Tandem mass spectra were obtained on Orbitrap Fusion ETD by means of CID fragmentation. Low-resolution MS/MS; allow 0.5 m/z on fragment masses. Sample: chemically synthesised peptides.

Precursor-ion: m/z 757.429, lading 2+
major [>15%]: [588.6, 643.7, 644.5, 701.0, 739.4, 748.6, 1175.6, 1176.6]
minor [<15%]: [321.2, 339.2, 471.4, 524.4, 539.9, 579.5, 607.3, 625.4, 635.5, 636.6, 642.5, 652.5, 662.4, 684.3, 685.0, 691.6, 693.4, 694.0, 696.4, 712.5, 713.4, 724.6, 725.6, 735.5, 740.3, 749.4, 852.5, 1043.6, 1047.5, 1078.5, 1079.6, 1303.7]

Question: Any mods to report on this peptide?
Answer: Modifications to report: none.

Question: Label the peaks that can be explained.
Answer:
ion	m/z
b3-H2O	321.2
b3	339.2
y4	471.4
y10 2+	539.9
y11-H2O 2+	579.5
y11 2+	588.6
b6-H2O	644.5
y12 2+	652.5
b6	662.4
y6	696.4
y13 2+	701.0
prec-H2O 2+	748.6
y8	852.5
b10	1043.6
y10	1078.5
y10 iso1	1079.6
y11	1175.6
y11 iso1	1176.6
y12	1303.7

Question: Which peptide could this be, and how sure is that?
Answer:
1. LPQPPEVGPQPARK (99%)

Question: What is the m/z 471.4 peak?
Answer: At m/z 471.4 the ion is y4, which denotes the last 4 residues (PARK), charge 1+.

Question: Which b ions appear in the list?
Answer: b3, b6 and b10.

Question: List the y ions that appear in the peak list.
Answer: y4, y6, y8, y10, y11, y12 and y13.